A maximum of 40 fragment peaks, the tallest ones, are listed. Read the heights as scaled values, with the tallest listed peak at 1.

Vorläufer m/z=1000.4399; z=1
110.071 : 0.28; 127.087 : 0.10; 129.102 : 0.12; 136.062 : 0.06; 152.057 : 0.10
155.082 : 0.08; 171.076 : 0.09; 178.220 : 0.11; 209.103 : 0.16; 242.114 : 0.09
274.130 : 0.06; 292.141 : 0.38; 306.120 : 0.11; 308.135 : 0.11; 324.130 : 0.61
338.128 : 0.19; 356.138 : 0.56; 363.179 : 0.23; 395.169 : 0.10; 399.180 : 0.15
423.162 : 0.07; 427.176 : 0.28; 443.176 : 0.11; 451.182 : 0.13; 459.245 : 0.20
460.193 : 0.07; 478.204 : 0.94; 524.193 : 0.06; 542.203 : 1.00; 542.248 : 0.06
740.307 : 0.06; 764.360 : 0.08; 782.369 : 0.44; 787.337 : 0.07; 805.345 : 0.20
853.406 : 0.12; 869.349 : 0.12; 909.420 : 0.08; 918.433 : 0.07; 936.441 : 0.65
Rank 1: M[Oxidation]AHADPTEL
ID confidence: secure, 99%
Lower-ranked matches: none close
PTMs: oxidation on M1 | Formula: C41H65N11O16S | Precursor mass error: -0.5 ppm | Source protein: Gamma-tubulin complex component 2 (TUBGCP2, Q9BSJ2) | Species: Homo sapiens | Neutral mass: 999.433 Da | Order not fixed by the main ion series: P6-T7
Assignments:
mz,ion
542.203,b5
478.204,b5-CH4SO
936.441,precursor-CH4SO
324.130,internal-HAD
356.138,b3
782.369,y7
292.141,b3-CH4SO
427.176,b4
110.071,imm H
363.179,b4-CH4SO
805.345,b8-CH4SO
459.245,y4
399.180,a4
869.349,b8
853.406,y8
443.176,internal-DPTE
395.169,internal-AHAD
155.082,b2-CH4SO
764.360,y7-H2O
740.307,b7
524.193,b5-H2O

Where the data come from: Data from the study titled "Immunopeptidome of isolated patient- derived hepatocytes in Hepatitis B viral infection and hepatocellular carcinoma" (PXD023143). The sample is from Homo sapiens. The experiment did not involve protease digestion of the sample. Note that the data were acquired on Orbitrap Fusion Lumos with HCD fragmentation.